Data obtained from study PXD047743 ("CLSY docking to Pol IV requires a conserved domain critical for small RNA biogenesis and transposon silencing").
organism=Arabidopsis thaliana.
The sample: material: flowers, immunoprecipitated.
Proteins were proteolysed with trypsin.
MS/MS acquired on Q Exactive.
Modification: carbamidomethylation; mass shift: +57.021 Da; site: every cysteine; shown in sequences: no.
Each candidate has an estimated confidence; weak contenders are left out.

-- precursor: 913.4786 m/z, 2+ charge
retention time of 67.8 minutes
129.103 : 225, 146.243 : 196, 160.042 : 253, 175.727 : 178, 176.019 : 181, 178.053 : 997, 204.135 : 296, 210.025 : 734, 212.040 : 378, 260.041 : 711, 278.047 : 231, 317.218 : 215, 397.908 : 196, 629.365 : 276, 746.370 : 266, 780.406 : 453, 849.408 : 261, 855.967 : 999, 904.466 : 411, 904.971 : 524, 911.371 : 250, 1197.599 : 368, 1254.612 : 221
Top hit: DQRLGANVGSAQGPTGLGK (0.90)
Chemical formula: C75H128N26O27 | Explained intensity: 43% | Bonds covered: 5 of 18 | Protein's organism: Arabidopsis thaliana | Residues the ladder does not order: Q2-Q12, P14-G16, G18-K19
Assignments: 204.14 -> y2; 317.22 -> y3; 629.37 -> y7; 855.97 -> y18++; 1197.60 -> b12; 1254.61 -> b13; 129.10 -> y1-H2O; 746.37 -> b16-H2O++; 904.47 -> p-H2O++; 904.97 -> p-NH3++